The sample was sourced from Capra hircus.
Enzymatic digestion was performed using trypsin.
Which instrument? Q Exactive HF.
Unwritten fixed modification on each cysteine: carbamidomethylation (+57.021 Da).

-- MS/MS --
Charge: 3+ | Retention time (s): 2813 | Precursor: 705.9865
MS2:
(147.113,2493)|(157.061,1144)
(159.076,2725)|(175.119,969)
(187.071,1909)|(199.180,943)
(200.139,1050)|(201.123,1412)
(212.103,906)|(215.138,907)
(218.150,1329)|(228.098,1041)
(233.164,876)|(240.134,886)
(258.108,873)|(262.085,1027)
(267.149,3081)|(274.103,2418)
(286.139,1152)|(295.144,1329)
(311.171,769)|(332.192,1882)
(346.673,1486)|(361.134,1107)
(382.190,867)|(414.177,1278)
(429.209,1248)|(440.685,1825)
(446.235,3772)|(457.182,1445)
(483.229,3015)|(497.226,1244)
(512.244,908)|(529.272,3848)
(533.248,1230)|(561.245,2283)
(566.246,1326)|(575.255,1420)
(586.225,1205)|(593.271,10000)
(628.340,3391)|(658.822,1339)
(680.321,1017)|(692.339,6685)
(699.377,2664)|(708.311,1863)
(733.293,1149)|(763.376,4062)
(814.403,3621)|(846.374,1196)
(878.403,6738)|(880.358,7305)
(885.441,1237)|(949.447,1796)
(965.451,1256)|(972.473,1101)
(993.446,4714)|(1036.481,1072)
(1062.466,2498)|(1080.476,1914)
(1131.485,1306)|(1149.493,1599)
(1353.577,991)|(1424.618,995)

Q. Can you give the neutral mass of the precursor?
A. 2114.938 Da; that is (m/z − 1.00728) times 3.

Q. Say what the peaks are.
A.
147.113 y1 +K
218.150 y2 +A
332.192 y3 +N
446.235 y4 +N
593.271 y5 +M(ox)
692.339 y6 +V
346.673 y6^2
763.376 y7 +A
382.190 y7^2
878.403 y8 +D
949.447 y9 +A
1036.481 y10 +S
295.144 b2 +FF
561.245 b4 +EH
708.311 b5 +F
880.358 b7 +GD
440.685 b7^2
993.446 b8 +L
497.226 b8^2
1080.476 b9 +S
1353.577 b12 +SAD
1424.618 b13 +A
200.139 y2-18
201.123 y2-17
429.209 y4-17
529.272 y5-64
628.340 y6-64
699.377 y7-64
814.403 y8-64
885.441 y9-64
972.473 y10-64
1062.466 b9-18
1149.493 b10-18
575.255 b10-18^2
267.149 a2
533.248 a4
680.321 a5
965.451 a8
159.076 int(SA)
187.071 int(AD)
258.108 int(ADA)
262.085 int(M(ox)N)
274.103 int(SAD)
286.139 int(GDL)
361.134 int(SSAD)
414.177 int(FEH)
457.182 int(HFGD)

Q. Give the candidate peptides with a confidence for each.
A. FFEHFGDLSSADAVM(ox)NNAK - secure, 99%